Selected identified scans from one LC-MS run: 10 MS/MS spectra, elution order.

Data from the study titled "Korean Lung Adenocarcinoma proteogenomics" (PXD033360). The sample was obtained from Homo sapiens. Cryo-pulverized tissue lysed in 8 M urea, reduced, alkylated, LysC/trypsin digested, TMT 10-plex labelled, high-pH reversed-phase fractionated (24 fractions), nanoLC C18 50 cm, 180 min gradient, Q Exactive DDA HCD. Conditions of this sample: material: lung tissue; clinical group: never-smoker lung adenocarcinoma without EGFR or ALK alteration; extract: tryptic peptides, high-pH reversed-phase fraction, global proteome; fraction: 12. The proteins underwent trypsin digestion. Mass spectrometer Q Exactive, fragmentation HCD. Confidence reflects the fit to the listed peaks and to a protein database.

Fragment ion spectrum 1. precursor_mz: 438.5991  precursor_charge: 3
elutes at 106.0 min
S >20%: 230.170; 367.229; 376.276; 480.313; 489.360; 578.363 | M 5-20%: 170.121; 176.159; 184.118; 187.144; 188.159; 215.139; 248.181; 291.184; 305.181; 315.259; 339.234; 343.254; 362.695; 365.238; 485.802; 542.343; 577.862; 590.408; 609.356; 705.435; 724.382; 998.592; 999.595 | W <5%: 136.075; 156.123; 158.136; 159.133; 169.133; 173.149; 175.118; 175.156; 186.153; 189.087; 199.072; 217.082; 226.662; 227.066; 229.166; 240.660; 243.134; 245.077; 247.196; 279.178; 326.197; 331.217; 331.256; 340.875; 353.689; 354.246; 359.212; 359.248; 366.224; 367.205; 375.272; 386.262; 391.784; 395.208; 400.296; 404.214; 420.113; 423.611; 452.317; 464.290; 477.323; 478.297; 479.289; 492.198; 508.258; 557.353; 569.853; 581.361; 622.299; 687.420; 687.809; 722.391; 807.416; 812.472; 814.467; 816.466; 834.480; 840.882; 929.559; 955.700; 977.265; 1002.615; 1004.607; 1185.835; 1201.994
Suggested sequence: (tmt)-HLEDTLK(tmt) (99%)
Modifications: a TMT 6/10/11-plex tag on the N-terminus and a TMT 6/10/11-plex tag on K7 | Precursor mass error: -0.1 ppm | Share of listed intensity explained: 67% | Order taken from the database: none
Fragment matches: 376.28 (y1), 489.36 (y2), 590.41 (y3), 705.44 (y4), 834.48 (y5), 367.23 (b1), 184.12 (b1(2+)), 480.31 (b2), 240.66 (b2(2+)), 609.36 (b3), 305.18 (b3(2+)), 724.38 (b4), 362.70 (b4(2+)), 359.25 (y1-NH3), 687.42 (y4-H2O), 816.47 (y5-H2O), 353.69 (b4-H2O(2+)), 807.42 (b5-H2O), 404.21 (b5-H2O(2+)), 339.23 (a1), 452.32 (a2), 581.36 (a3), 187.14 (int(TL-CO)), 189.09 (int(DT-CO)), 199.07 (int(DT-H2O)), 215.14 (int(TL)), 217.08 (int(DT)), 227.07 (int(ED-H2O)), 243.13 (int(LE)), 245.08 (int(ED)), 230.17 (intact tag)

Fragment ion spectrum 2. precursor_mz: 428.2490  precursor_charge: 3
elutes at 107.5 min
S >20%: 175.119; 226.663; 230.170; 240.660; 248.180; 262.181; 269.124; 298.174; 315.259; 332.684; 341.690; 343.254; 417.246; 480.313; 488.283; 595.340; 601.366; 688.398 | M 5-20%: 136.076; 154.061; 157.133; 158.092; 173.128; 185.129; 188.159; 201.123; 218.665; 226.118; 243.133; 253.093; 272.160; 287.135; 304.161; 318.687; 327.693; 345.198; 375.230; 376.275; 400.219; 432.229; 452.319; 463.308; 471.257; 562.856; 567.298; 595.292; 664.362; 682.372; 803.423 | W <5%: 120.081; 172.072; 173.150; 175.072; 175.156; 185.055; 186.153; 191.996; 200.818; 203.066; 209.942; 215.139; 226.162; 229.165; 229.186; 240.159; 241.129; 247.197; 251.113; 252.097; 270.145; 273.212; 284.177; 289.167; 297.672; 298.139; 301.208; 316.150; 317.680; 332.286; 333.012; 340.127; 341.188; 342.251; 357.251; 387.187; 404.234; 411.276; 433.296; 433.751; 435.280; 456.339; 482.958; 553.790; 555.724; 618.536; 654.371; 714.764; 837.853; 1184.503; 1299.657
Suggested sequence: (tmt)-LHDSLAIER (99%)
Modifications: a TMT 6/10/11-plex tag on the N-terminus | Precursor mass error: +0.6 ppm | Share of listed intensity explained: 72% | Source protein: Signal peptidase complex subunit 2 (SPCS2, Q15005) | Order taken from the database: none
Fragment matches: 175.12 (y1), 304.16 (y2), 417.25 (y3), 488.28 (y4), 601.37 (y5), 688.40 (y6), 803.42 (y7), 343.25 (b1), 480.31 (b2), 240.66 (b2(2+)), 595.34 (b3), 298.17 (b3(2+)), 682.37 (b4), 341.69 (b4(2+)), 433.75 (b6(2+)), 158.09 (y1-NH3), 287.14 (y2-NH3), 400.22 (y3-NH3), 471.26 (y4-NH3), 289.17 (b3-H2O(2+)), 664.36 (b4-H2O), 332.68 (b4-H2O(2+)), 315.26 (a1), 452.32 (a2), 157.13 (int(LA-CO)), 173.13 (int(SL-CO)), 175.07 (int(DS-CO)), 185.06 (int(DS-H2O)), 185.13 (int(LA)), 201.12 (int(SL)), 203.07 (int(DS)), 215.14 (int(IE-CO)), 243.13 (int(IE)), 253.09 (int(HD)), 272.16 (int(SLA)), 298.14 (int(DSL-H2O)), 316.15 (int(DSL)), 340.13 (int(HDS)), 387.19 (int(DSLA)), 230.17 (intact tag)

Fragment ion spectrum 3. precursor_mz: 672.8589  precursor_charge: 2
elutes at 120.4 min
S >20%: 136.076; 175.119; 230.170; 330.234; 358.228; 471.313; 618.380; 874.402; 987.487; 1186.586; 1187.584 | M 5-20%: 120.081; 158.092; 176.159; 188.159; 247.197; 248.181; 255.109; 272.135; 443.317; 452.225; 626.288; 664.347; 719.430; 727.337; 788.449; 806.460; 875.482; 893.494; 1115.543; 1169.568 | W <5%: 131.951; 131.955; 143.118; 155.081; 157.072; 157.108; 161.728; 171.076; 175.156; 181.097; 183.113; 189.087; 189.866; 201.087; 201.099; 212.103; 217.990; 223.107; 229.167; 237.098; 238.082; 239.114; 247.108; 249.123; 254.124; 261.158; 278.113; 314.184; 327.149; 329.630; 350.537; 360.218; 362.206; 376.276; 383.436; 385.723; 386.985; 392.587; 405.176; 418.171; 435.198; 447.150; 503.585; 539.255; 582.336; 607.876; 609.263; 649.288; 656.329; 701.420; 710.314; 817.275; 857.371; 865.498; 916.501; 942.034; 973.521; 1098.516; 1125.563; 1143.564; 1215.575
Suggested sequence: (tmt)-QIFTSSYNR (99%)
Modifications: a TMT 6/10/11-plex tag on the N-terminus | Precursor mass error: -0.3 ppm | Share of listed intensity explained: 63% | Source protein: Scavenger receptor cysteine-rich domain-containing protein DMBT1 (DMBT1, Q9UGM3) | Order taken from the database: Y7-N8
Fragment matches: 175.12 (y1), 452.23 (y3), 539.26 (y4), 626.29 (y5), 727.34 (y6), 874.40 (y7), 987.49 (y8), 358.23 (b1), 471.31 (b2), 618.38 (b3), 719.43 (b4), 806.46 (b5), 893.49 (b6), 157.11 (y1-H2O), 158.09 (y1-NH3), 272.14 (y2-NH3), 435.20 (y3-NH3), 609.26 (y5-NH3), 710.31 (y6-NH3), 857.37 (y7-NH3), 701.42 (b4-H2O), 788.45 (b5-H2O), 875.48 (b6-H2O), 330.23 (a1), 443.32 (a2), 865.50 (a6), 664.35 (precursor-NH3(2+)), 171.08 (int(TS-H2O)), 189.09 (int(TS)), 249.12 (int(FT)), 261.16 (int(IF)), 278.11 (int(YN)), 362.21 (int(IFT)), 120.08 (F immonium), 136.08 (Y immonium), 230.17 (intact tag)

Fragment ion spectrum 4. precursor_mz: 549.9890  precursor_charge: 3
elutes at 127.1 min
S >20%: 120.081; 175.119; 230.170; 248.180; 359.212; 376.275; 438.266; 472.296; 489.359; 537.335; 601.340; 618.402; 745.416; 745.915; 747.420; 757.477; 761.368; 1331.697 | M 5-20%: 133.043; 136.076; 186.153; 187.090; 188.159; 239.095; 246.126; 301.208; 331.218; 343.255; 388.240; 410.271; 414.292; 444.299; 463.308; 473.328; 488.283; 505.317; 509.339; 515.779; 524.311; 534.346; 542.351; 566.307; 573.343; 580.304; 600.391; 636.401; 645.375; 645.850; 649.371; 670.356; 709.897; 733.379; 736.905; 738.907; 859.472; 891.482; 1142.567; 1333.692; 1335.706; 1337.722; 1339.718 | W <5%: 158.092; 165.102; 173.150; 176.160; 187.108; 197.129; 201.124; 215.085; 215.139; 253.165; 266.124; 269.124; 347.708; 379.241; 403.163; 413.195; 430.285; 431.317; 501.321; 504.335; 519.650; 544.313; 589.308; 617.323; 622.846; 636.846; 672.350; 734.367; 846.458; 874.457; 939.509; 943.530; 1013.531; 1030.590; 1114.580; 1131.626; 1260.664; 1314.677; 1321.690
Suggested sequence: (tmt)-ELEC(cam)IREIK(tmt) (99%)
Modifications: a TMT 6/10/11-plex tag on the N-terminus, carbamidomethylation on C4 and a TMT 6/10/11-plex tag on K9 | Precursor mass error: +1.2 ppm | Share of listed intensity explained: 39% | Source protein: GMP synthase [glutamine-hydrolyzing] (GMPS, P49915) | Order taken from the database: none
Fragment matches: 376.28 (y1), 489.36 (y2), 618.40 (y3), 444.30 (y5(2+)), 524.31 (y6(2+)), 645.38 (y8(2+)), 359.21 (b1), 472.30 (b2), 601.34 (b3), 761.37 (b4), 874.46 (b5), 515.78 (b6(2+)), 580.30 (b7(2+)), 636.85 (b8(2+)), 600.39 (y3-H2O), 757.48 (y4-NH3), 379.24 (y4-NH3(2+)), 1030.59 (y6-NH3), 1013.53 (b6-NH3), 1142.57 (b7-NH3), 331.22 (a1), 573.34 (a3), 733.38 (a4), 846.46 (a5), 544.31 (precursor-NH3(3+)), 403.16 (int(LEC(cam))), 133.04 (C(cam) immonium), 230.17 (intact tag)

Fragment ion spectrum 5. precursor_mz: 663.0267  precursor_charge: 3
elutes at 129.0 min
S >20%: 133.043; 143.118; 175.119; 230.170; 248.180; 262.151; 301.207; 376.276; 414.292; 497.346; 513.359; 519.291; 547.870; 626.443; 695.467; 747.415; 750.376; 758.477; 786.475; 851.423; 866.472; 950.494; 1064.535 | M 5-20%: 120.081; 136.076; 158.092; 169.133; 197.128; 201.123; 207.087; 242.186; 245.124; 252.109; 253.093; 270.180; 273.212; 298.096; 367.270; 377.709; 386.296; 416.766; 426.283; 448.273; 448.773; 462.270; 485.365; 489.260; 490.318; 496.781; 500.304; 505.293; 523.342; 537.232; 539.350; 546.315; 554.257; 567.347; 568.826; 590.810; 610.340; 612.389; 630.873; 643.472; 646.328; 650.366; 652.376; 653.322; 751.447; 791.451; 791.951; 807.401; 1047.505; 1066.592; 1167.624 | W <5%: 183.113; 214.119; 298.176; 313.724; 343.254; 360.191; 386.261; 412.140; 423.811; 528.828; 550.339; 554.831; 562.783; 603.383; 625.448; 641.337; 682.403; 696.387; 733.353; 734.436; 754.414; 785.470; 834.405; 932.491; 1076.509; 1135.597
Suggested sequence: (tmt)-AIVLC(cam)HNVTPVYESR (99%)
Modifications: a TMT 6/10/11-plex tag on the N-terminus and carbamidomethylation on C5 | Precursor mass error: +1.2 ppm | Share of listed intensity explained: 62% | Source protein: Probable phospholipid-transporting ATPase IIB (ATP9B, O43861) | Order taken from the database: Y12-E13
Fragment matches: 175.12 (y1), 262.15 (y2), 554.26 (y4), 653.32 (y5), 750.38 (y6), 851.42 (y7), 950.49 (y8), 1064.54 (y9), 301.21 (b1), 414.29 (b2), 513.36 (b3), 626.44 (b4), 786.48 (b5), 462.27 (b6(2+)), 519.29 (b7(2+)), 568.83 (b8(2+)), 158.09 (y1-NH3), 245.12 (y2-NH3), 537.23 (y4-NH3), 733.35 (y6-NH3), 834.41 (y7-NH3), 932.49 (y8-H2O), 1047.51 (y9-NH3), 610.34 (b9-H2O(2+)), 273.21 (a1), 386.30 (a2), 485.37 (a3), 758.48 (a5), 169.13 (int(PV-CO)), 183.11 (int(VT-H2O)), 197.13 (int(PV)), 201.12 (int(VT)), 214.12 (int(NV)), 252.11 (int(HN)), 298.10 (int(C(cam)H)), 298.18 (int(VTP)), 360.19 (int(PVY)), 412.14 (int(C(cam)HN)), 133.04 (C(cam) immonium), 136.08 (Y immonium), 230.17 (intact tag)

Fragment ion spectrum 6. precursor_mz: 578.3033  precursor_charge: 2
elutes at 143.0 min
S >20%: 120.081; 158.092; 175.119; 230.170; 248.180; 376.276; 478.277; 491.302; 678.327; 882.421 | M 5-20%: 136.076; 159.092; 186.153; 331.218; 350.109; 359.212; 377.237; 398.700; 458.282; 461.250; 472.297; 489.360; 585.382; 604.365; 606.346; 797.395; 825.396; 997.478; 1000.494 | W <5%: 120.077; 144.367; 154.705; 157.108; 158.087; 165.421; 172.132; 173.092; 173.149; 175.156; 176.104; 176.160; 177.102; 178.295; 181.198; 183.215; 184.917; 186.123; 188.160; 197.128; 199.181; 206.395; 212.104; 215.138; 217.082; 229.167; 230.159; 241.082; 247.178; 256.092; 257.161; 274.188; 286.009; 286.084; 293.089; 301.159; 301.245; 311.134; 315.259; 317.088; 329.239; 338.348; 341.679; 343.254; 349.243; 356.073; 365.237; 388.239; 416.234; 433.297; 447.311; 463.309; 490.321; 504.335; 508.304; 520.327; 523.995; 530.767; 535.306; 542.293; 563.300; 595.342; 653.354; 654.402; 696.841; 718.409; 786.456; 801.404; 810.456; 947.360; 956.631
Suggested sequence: (tmt)-EGFDFGVR (99%)
Modifications: a TMT 6/10/11-plex tag on the N-terminus | Precursor mass error: -0.2 ppm | Share of listed intensity explained: 49% | Source protein: Lysosomal-trafficking regulator (LYST, Q99698) | Order taken from the database: none
Fragment matches: 175.12 (y1), 274.19 (y2), 478.28 (y4), 797.40 (y7), 359.21 (b1), 416.23 (b2), 563.30 (b3), 678.33 (b4), 825.40 (b5), 882.42 (b6), 157.11 (y1-H2O), 158.09 (y1-NH3), 257.16 (y2-NH3), 461.25 (y4-NH3), 331.22 (a1), 388.24 (a2), 535.31 (a3), 120.08 (F immonium), 230.17 (intact tag)

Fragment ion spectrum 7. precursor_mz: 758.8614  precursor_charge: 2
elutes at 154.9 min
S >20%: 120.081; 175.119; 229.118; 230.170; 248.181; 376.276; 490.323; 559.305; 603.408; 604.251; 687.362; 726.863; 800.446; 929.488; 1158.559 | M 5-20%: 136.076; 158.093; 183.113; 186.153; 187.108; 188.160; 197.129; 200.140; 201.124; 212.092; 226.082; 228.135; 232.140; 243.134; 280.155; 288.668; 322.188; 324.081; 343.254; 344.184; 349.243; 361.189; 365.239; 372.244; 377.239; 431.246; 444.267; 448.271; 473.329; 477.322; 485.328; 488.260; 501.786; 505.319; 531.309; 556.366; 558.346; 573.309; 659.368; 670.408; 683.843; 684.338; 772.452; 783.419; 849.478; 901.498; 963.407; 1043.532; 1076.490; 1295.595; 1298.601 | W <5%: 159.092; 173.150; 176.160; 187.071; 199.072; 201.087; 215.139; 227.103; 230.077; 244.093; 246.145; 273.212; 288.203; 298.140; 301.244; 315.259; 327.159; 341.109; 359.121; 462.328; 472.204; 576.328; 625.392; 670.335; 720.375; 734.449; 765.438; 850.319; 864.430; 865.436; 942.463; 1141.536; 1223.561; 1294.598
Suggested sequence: (tmt)-FILMDC(cam)M(ox)EGR (90%)
Modifications: a TMT 6/10/11-plex tag on the N-terminus, carbamidomethylation on C6 and oxidation on M7 | Precursor mass error: -0.3 ppm | Share of listed intensity explained: 30% | Source protein: Ragulator complex protein LAMTOR2 (LAMTOR2, Q9Y2Q5) | Order taken from the database: C6-E8
Fragment matches: 175.12 (y1), 232.14 (y2), 377.24 (b1), 490.32 (b2), 603.41 (b3), 734.45 (b4), 849.48 (b5), 158.09 (y1-NH3), 604.25 (y5-CH4SO), 850.32 (y7-CH4SO), 963.41 (y8-CH4SO), 1076.49 (y9-CH4SO), 349.24 (a1), 462.33 (a2), 726.86 (precursor-CH4SO(2+)), 120.08 (F immonium), 230.17 (intact tag)

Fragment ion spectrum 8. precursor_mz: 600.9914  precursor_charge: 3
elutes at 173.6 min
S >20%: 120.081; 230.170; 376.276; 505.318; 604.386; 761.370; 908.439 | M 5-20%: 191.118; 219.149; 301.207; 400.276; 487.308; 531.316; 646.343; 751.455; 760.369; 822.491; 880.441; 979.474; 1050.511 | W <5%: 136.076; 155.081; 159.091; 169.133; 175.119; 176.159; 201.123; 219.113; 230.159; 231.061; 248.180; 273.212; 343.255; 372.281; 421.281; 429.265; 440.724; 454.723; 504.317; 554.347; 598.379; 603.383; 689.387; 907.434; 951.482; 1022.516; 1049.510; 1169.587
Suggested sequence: (tmt)-AVMDDFAAFVEK(tmt) (99%)
Modifications: a TMT 6/10/11-plex tag on the N-terminus and a TMT 6/10/11-plex tag on K12 | Precursor mass error: -0.5 ppm | Share of listed intensity explained: 91% | Source protein: Albumin (ALB, P02768) | Order taken from the database: none
Fragment matches: 376.28 (y1), 505.32 (y2), 604.39 (y3), 751.46 (y4), 822.49 (y5), 301.21 (b1), 400.28 (b2), 531.32 (b3), 646.34 (b4), 761.37 (b5), 908.44 (b6), 979.47 (b7), 1050.51 (b8), 487.31 (y2-H2O), 273.21 (a1), 372.28 (a2), 880.44 (a6), 951.48 (a7), 1022.52 (a8), 191.12 (int(FA-CO)), 219.11 (int(FA)), 231.06 (int(DD)), 120.08 (F immonium), 230.17 (intact tag)

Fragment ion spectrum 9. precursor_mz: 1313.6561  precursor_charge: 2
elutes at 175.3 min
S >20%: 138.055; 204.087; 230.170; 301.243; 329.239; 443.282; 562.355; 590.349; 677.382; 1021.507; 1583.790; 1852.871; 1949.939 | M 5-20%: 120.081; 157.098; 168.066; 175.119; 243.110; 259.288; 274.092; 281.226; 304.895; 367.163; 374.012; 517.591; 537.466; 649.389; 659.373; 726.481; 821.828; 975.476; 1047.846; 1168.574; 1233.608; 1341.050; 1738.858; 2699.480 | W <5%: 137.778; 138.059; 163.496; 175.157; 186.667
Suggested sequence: (tmt)-VNFSPPGDTNSLFPGTWYLER (90%)
Modifications: a TMT 6/10/11-plex tag on the N-terminus | Precursor mass error: -3.4 ppm | Share of listed intensity explained: 75% | Source protein: Hydroxymethylglutaryl-CoA synthase, mitochondrial (HMGCS2, P54868) | Order taken from the database: P6-D8, T9-L12, P14-E20
Fragment matches: 175.12 (y1), 1021.51 (y8), 1168.57 (y9), 1583.79 (y13), 1852.87 (y16), 1949.94 (y17), 975.48 (y17(2+)), 329.24 (b1), 443.28 (b2), 590.35 (b3), 677.38 (b4), 659.37 (b4-H2O), 301.24 (a1), 562.36 (a3), 649.39 (a4), 367.16 (int(PPGD)), 120.08 (F immonium), 230.17 (intact tag)

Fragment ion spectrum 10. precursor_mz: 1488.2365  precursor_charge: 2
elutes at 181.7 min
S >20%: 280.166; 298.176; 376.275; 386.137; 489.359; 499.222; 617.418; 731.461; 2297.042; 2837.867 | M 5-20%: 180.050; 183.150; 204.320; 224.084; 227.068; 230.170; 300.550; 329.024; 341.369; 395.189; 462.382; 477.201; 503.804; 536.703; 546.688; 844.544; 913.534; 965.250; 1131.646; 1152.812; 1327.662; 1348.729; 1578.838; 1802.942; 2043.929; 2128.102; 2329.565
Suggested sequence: (ac)-MDPLSELQDDLTLDDTSEALNQLK(tmt) (90%)
Modifications: acetylation on the N-terminus and a TMT 6/10/11-plex tag on K24 | Precursor mass error: +1.8 ppm | Share of listed intensity explained: 43% | Source protein: Rho GTPase-activating protein 1 (ARHGAP1, Q07960) | Order taken from the database: M1-P3, S5-T16, S17-A19
Fragment matches: 376.28 (y1), 489.36 (y2), 617.42 (y3), 731.46 (y4), 844.54 (y5), 1131.65 (y8), 386.14 (b3), 499.22 (b4), 280.17 (int(PLS-H2O)), 298.18 (int(PLS)), 230.17 (intact tag)